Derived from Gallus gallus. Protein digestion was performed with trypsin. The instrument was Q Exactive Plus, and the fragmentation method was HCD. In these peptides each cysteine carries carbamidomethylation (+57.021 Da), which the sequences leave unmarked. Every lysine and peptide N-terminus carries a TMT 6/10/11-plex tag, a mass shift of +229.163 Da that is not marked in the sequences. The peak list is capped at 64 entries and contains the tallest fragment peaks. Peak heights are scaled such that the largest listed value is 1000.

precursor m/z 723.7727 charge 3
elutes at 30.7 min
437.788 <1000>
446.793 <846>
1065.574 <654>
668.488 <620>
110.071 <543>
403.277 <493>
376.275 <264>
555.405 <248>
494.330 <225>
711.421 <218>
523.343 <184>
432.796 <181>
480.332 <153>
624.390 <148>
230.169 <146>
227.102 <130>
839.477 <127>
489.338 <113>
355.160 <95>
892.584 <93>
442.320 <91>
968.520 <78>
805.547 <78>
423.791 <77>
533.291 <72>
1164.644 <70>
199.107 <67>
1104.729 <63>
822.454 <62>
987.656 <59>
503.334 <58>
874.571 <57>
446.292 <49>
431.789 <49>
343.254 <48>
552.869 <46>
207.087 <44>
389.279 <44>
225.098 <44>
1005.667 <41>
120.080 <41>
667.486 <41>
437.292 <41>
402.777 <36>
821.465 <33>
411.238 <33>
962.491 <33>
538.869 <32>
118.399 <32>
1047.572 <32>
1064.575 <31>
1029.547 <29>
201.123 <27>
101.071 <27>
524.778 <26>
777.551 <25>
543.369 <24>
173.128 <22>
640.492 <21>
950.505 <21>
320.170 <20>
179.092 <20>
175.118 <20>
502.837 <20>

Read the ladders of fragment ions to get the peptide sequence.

With m/z 723.7727 and charge 3+, the precursor has a neutral mass of 2168.296 Da.

y ladder, read from the C-terminal end, beginning with water plus a proton (19.018):
y1 376.275: +357.257 = K(+229.16)
y2 523.343: +147.068 = F
y3 624.390: +101.047 = T
y4 711.421: +87.031 = S
y5 839.477: +128.056 = Q
y6 968.520: +129.043 = E
y7 1065.574: +97.054 = P
y8 1164.644: +99.070 = V
From the last y ion up to MH+: 1004.66 = unidentified residues

Beginning at a proton (1.007), read the b ions from the N-terminus:
b1 343.254: +342.247 = L/I with the terminal +229.16
b2 442.320: +99.066 = V
b3 555.405: +113.085 = L/I
b4 668.488: +113.083 = L/I
b5 805.547: +137.059 = H
b6 892.584: +87.037 = S
b7 1005.667: +113.083 = L/I
b8 1104.729: +99.062 = V

Match = LVLLHSIVPEQSTFK, mass (calc.) = 2168.297 Da. Note that the steps do not separate L from I.

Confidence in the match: confident, 99%
Fragment ions: y1 = 376.275 | y2 = 523.343 | y3 = 624.390 | y4 = 711.421 | y5 = 839.477 | y6 = 968.520 | y7 = 1065.574 | y7++ = 533.291 | y8 = 1164.644 | b1 = 343.254 | b2 = 442.320 | b3 = 555.405 | b4 = 668.488 | b5 = 805.547 | b5++ = 403.277 | b6 = 892.584 | b6++ = 446.793 | b7 = 1005.667 | b7++ = 503.334 | b8 = 1104.729 | b8++ = 552.869 | y5-H2O = 821.465 | y5-NH3 = 822.454 | y5-H2O++ = 411.238 | y6-H2O = 950.505 | y7-H2O = 1047.572 | y7-NH3++ = 524.778 | b6-H2O = 874.571 | b6-H2O++ = 437.788 | b7-H2O = 987.656 | b7-H2O++ = 494.330 | a4 = 640.492 | a5 = 777.551 | internal SI-CO = 173.128 | internal PE-CO = 199.107 | internal SI = 201.123 | internal HS-H2O = 207.087 | internal HS = 225.098 | internal PE = 227.102 | internal PEQ = 355.160 | Imm-Q = 101.071 | Imm-H = 110.071 | Imm-F = 120.080 | cleaved tag = 230.169